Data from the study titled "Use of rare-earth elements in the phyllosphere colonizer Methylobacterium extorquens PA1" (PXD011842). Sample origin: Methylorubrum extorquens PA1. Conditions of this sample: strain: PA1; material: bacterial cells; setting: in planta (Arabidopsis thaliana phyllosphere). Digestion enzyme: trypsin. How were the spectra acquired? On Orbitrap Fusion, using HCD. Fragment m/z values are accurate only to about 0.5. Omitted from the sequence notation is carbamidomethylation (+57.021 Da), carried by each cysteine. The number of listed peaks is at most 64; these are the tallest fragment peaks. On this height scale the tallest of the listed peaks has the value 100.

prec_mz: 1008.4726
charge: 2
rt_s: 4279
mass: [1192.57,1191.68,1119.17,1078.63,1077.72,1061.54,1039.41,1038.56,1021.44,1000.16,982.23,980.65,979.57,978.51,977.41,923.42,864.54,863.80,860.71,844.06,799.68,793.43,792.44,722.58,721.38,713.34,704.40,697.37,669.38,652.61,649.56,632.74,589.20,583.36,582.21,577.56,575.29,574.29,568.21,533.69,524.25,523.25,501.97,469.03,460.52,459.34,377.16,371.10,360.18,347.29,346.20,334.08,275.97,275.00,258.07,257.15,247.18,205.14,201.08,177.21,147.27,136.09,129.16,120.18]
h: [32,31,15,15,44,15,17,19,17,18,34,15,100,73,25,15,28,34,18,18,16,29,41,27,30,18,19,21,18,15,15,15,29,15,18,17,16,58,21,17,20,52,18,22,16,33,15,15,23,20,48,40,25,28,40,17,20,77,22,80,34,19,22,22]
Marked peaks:
* 120.18 = imm. F
* 129.16 = y1-H2O
* 136.09 = imm. Y
* 147.27 = y1
* 177.21 = a2
* 205.14 = b2
* 257.15 = y2-H2O
* 275.00 = y2
* 334.08 = b3
* 346.20 = y3
* 459.34 = y4
* 568.21 = b5
* 574.29 = y5
* 575.29 = y5 13C
* 669.38 = a6
* 697.37 = b6
* 704.40 = y6-NH3
* 721.38 = y6
* 792.44 = y7
* 978.51 = y9
* 1021.44 = b9-NH3
* 1038.56 = b9
* 1077.72 = y10
* 1078.63 = y10 13C
* 1191.68 = y11
Putative peptide: GFEYAEQNVN(deam)AAFDLAQK
Confidence: 0.75
Also possible: GFEYAEQN(deam)VNAAFDLAQK, probability 0.10